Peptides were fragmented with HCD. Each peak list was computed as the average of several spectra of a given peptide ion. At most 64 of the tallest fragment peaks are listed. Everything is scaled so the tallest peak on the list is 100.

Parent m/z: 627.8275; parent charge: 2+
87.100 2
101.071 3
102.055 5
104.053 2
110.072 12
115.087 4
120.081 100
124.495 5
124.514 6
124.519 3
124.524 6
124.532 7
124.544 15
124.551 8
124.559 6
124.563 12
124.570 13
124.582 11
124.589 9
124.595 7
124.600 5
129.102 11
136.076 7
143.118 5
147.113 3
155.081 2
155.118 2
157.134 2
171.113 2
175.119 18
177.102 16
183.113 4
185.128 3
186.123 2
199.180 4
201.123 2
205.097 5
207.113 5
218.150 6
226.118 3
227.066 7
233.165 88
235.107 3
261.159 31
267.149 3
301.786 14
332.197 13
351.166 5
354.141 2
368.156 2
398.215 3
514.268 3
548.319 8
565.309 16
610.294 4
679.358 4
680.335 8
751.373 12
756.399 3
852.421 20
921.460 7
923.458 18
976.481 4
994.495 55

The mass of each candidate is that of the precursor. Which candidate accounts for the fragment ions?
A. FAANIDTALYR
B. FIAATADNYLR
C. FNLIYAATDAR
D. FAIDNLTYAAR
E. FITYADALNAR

Option B, FIAATADNYLR. Ion matches (b and y): 1 for A, 9 for B, 1 for C, 3 for D and 3 for E.

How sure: 99%
Fragment annotation: 120.081 F immonium | 136.076 Y immonium | 157.134 internal IA-CO | 175.119 y(1) | 185.128 internal IA | 233.165 a(2) | 261.159 b(2) | 332.197 b(3) | 565.309 y(4) | 680.335 y(5) | 751.373 y(6) | 852.421 y(7) | 923.458 y(8) | 976.481 y(9)-H2O | 994.495 y(9)